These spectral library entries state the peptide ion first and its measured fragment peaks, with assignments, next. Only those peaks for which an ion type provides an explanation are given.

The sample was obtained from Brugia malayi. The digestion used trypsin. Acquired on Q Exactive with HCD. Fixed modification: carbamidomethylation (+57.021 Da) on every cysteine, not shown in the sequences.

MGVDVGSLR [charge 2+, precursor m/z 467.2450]
104.053 : 795 immonium M | 129.102 : 183 internal-GV-28 |
157.097 : 61 internal-GV | 158.092 : 69 y1-17 |
161.074 : 134 a2 | 175.118 : 241 y1 |
187.107 : 158 internal-VD-28 | 189.068 : 739 b2 |
215.102 : 34 internal-VD | 244.128 : 33 internal-VGS |
260.142 : 31 a3 | 271.175 : 114 y2-17 |
272.123 : 149 internal-GVD | 288.136 : 238 b3 |
288.202 : 42 y2 | 403.163 : 182 b4 |
415.229 : 65 y4-17 | 432.255 : 729 y4 |
531.324 : 792 y5 | 646.349 : 999 y6 |
745.415 : 181 y7 | 802.438 : 771 y8
ID confidence: 0.99

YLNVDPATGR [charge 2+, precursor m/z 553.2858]
112.087 : 38 immonium R-17 | 131.081 : 20 internal-TG-28 |
136.075 : 971 immonium Y | 141.101 : 88 internal-PA-28 |
155.081 : 24 internal-AT-18 | 158.091 : 95 y1-17 |
159.075 : 24 internal-TG | 169.096 : 107 internal-PA |
173.091 : 40 internal-AT | 175.118 : 123 y1 |
185.091 : 41 internal-DP-28 | 186.123 : 109 internal-NV-28 |
200.138 : 76 internal-LN-28 | 213.086 : 23 internal-DP |
214.117 : 60 internal-NV | 215.113 : 23 y2-17 |
228.133 : 64 internal-LN | 232.139 : 34 y2 |
249.158 : 465 a2 | 270.143 : 40 internal-PAT |
277.153 : 141 b2 | 316.160 : 35 y3-17 |
327.165 : 20 internal-PATG | 329.144 : 28 internal-NVD |
333.186 : 32 y3 | 391.195 : 94 b3 |
404.223 : 27 y4 | 483.264 : 20 y5-18 |
484.250 : 45 y5-17 | 490.264 : 27 b4 |
501.275 : 999 y5 | 616.301 : 160 y6 |
715.367 : 80 y7 | 812.383 : 29 y8-17 |
829.411 : 293 y8 | 942.490 : 23 y9
ID confidence: 0.99

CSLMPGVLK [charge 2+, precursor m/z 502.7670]
104.053 : 167 immonium M | 129.102 : 586 y1-18 |
130.086 : 362 y1-17 | 133.043 : 429 a1 |
147.112 : 430 y1 | 220.074 : 523 a2 |
230.059 : 223 b2-18 | 242.185 : 79 y2-18 |
248.069 : 384 b2 | 254.149 : 969 internal-PGV |
260.196 : 378 y2 | 286.121 : 121 internal-MPG |
343.142 : 423 b3-18 | 361.153 : 420 b3 |
367.232 : 277 internal-PGVL | 385.189 : 59 internal-MPGV |
416.286 : 87 y4 | 493.760 : 136 precursor-18^2+ |
494.254 : 156 precursor-17^2+ | 513.338 : 999 y5 |
644.377 : 339 y6 | 757.460 : 335 y7 |
844.493 : 184 y8
ID confidence: 0.99

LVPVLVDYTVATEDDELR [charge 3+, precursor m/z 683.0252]
136.075 : 671 immonium Y | 158.091 : 91 y1-17 |
169.132 : 999 internal-VP-28 | 175.118 : 494 y1 |
185.163 : 934 a2 | 197.127 : 768 internal-VP |
213.158 : 378 b2 | 288.201 : 515 y2 |
310.210 : 482 b3 | 409.277 : 139 b4 |
417.243 : 172 y3 | 524.304 : 473 internal-PVLVD |
532.269 : 183 y4 | 647.296 : 644 y5 |
687.364 : 139 internal-PVLVDY | 776.335 : 353 y6 |
877.385 : 623 y7 | 917.948 : 150 y16^2+ |
930.407 : 370 y8-18 | 948.422 : 652 y8
ID confidence: 0.99